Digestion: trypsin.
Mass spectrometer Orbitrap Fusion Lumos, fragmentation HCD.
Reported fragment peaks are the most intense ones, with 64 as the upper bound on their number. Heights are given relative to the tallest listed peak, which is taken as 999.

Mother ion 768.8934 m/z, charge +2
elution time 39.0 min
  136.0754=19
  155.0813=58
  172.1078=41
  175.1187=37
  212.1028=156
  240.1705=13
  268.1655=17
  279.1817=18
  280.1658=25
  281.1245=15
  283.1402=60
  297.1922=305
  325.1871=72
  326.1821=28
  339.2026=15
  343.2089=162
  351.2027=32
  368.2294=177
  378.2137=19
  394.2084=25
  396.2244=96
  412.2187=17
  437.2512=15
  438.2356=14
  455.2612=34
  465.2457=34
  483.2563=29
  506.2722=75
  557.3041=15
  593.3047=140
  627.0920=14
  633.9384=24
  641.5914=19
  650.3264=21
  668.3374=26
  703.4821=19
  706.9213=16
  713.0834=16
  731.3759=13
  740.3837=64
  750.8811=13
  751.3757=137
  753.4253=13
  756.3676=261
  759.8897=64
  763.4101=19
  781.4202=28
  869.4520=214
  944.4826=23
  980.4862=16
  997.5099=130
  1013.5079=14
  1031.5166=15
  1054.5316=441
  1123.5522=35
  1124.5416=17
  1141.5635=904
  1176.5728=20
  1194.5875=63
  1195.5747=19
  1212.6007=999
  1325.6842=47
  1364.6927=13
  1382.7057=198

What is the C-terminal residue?
It is arginine (R).

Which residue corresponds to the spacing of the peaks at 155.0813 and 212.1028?
Delta = 57.0215; match: glycine (G) (residue mass 57.0215).

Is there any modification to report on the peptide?
No modification to report.

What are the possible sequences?
GPGLASGQLYSYPAR
Probability correct: 0.99
Not ruled out: nothing close

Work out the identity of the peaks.
immonium Y at 136.08, b2 at 155.08, y1 at 175.12, b3 at 212.10, internal PGL at 268.17, a4 at 297.19, b4 at 325.19, y3-NH3 at 326.18, internal PGLA at 339.20, y3 at 343.21, a5 at 368.23, b5-H2O at 378.21, b5 at 396.22, a6 at 455.26, b6-H2O at 465.25, b6 at 483.26, y4 at 506.27, y5 at 593.30, b8-H2O at 650.33, b8 at 668.34, y14-H2O++ at 731.38, y14++ at 740.38, a9 at 753.43, y6 at 756.37, prec-H2O++ at 759.89, b9-H2O at 763.41, b9 at 781.42, y7 at 869.45, b10 at 944.48, y8-NH3 at 980.49, y8 at 997.51, b11-H2O at 1013.51, b11 at 1031.52, y9 at 1054.53, y10-H2O at 1123.55, y10-NH3 at 1124.54, y10 at 1141.56, b12-H2O at 1176.57, b12 at 1194.59, y11-NH3 at 1195.57, y11 at 1212.60, y12 at 1325.68, y13-H2O at 1364.69, y13 at 1382.71

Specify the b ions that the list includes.
b2, b3, b4, b5, b6, b8, b9, b10, b11 and b12.

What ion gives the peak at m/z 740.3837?
The peak at m/z 740.3837 comes from y14++, that is, the last 14 residues (PGLASGQLYSYPAR), charge 2+.

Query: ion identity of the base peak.
The m/z 1212.6007 peak is y11, meaning the last 11 residues (ASGQLYSYPAR), charge 1+.

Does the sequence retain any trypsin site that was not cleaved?
Missed cleavages: none.